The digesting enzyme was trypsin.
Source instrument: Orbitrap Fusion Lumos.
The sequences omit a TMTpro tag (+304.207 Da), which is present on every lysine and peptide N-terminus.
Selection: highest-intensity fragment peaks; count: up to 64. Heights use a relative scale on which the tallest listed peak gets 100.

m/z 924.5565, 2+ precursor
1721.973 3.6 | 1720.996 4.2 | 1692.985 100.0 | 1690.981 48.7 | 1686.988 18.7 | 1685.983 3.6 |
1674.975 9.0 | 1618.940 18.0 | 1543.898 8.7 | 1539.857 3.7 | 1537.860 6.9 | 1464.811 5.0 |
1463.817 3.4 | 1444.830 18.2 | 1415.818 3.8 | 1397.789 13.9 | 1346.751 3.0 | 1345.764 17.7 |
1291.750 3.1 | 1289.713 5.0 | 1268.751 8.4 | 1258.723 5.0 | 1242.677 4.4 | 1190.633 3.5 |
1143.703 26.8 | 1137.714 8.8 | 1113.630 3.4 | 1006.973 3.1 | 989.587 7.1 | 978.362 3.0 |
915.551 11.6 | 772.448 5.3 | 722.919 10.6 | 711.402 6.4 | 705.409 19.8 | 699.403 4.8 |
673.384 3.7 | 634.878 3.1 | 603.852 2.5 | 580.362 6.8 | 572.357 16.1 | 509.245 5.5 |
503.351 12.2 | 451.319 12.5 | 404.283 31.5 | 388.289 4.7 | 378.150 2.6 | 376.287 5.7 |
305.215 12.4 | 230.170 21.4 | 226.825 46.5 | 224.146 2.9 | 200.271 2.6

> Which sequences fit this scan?
VVSDKMEK [secure, 99%]

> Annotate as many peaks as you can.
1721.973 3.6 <unknown> | 1720.996 4.2 <unknown> | 1692.985 100.0 <unknown> | 1690.981 48.7 <unknown> | 1686.988 18.7 <unknown> | 1685.983 3.6 <unknown> |
1674.975 9.0 <unknown> | 1618.940 18.0 <unknown> | 1543.898 8.7 <unknown> | 1539.857 3.7 <unknown> | 1537.860 6.9 <unknown> | 1464.811 5.0 <unknown> |
1463.817 3.4 <unknown> | 1444.830 18.2 <y7> | 1415.818 3.8 <unknown> | 1397.789 13.9 <b7> | 1346.751 3.0 <unknown> | 1345.764 17.7 <y6> |
1291.750 3.1 <unknown> | 1289.713 5.0 <unknown> | 1268.751 8.4 <b6> | 1258.723 5.0 <y5> | 1242.677 4.4 <unknown> | 1190.633 3.5 <unknown> |
1143.703 26.8 <y4> | 1137.714 8.8 <b5> | 1113.630 3.4 <unknown> | 1006.973 3.1 <unknown> | 989.587 7.1 <unknown> | 978.362 3.0 <unknown> |
915.551 11.6 <p-18^2+> | 772.448 5.3 <unknown> | 722.919 10.6 <y7^2+> | 711.402 6.4 <y3> | 705.409 19.8 <b4> | 699.403 4.8 <b7^2+> |
673.384 3.7 <y6^2+> | 634.878 3.1 <b6^2+> | 603.852 2.5 <unknown> | 580.362 6.8 <y2> | 572.357 16.1 <y4^2+> | 509.245 5.5 <unknown> |
503.351 12.2 <b2> | 451.319 12.5 <y1> | 404.283 31.5 <b1> | 388.289 4.7 <unknown> | 378.150 2.6 <unknown> | 376.287 5.7 <a1> |
305.215 12.4 <cleaved tag> | 230.170 21.4 <unknown> | 226.825 46.5 <unknown> | 224.146 2.9 <unknown> | 200.271 2.6 <unknown>

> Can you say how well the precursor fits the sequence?
The deviation from the calculated m/z of 924.5577 is -1.3 ppm.

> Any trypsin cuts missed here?
1 altogether: after K5.

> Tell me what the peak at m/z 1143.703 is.
That peak, m/z 1143.703, is y4: the last 4 residues (KMEK), charge 1+.